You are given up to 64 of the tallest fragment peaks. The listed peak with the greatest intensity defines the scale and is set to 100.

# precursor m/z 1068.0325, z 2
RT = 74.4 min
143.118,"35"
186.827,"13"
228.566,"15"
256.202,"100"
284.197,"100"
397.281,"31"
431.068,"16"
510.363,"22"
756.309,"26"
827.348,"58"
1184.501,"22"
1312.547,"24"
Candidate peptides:
  [Carbamidomethyl]-ILIIQNAQLEDAGSYNC[Carbamidomethyl]R 40%
  other 60%
Marked peaks:
143.12,a1
256.20,a2
284.20,b2
397.28,b3
510.36,b4
756.31,y6
827.35,y7
1184.50,y10
1312.55,y11

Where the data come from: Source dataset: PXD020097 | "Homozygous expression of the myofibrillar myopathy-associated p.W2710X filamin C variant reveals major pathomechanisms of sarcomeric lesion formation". Sampled organism(s): Mus musculus. The protease here was trypsin. Analysis was carried out on Q Exactive.